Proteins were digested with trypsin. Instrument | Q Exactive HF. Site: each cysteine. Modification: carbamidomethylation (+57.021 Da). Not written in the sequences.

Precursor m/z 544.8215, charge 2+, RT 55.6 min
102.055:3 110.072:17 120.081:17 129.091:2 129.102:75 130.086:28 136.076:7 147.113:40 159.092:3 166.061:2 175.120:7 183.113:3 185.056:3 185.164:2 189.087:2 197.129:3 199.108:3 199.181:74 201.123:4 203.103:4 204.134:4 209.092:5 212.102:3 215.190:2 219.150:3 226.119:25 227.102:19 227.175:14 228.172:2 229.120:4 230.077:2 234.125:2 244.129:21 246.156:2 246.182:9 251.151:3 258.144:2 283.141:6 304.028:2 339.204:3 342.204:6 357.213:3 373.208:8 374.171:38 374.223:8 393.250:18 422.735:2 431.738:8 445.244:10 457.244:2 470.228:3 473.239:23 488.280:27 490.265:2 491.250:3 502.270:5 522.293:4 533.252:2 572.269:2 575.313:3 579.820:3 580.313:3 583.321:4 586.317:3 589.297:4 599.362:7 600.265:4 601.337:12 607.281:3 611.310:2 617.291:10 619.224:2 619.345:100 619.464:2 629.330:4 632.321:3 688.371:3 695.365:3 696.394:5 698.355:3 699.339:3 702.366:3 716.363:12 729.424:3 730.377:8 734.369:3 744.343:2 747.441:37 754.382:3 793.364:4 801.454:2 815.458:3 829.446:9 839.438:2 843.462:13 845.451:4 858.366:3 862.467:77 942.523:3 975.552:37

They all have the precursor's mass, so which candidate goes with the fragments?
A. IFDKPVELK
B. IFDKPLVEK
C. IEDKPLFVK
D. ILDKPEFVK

D - ILDKPEFVK. Number of matched b and y ions: 6 for A, 5 for B, 8 for C and 16 for D.

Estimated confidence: 0.99
Explained peaks:
m/z 619.345: y5
m/z 862.467: y7
m/z 129.102: y1-18
m/z 199.181: a2
m/z 147.113: y1
m/z 374.171: int PEF
m/z 747.441: y6
m/z 975.552: y8
m/z 130.086: y1-17
m/z 488.280: y8^2
m/z 473.239: int PEFV
m/z 244.129: int DK
m/z 227.102: int PE
m/z 393.250: y3
m/z 120.081: immonium F
m/z 227.175: b2
m/z 843.462: b7
m/z 601.337: y5-18
m/z 246.182: y2
m/z 431.738: y7^2
m/z 374.223: y6^2
m/z 342.204: b3
m/z 209.092: int PE-18
m/z 502.270: int KPEF
m/z 696.394: b6
m/z 522.293: y4
m/z 201.123: int LD-28
m/z 229.120: int LD
m/z 102.055: immonium E
m/z 199.108: int PE-28
m/z 729.424: y6-18
m/z 942.523: b8
m/z 357.213: int LDK
m/z 470.228: int DKPE
m/z 422.735: y7-18^2
m/z 228.172: y2-18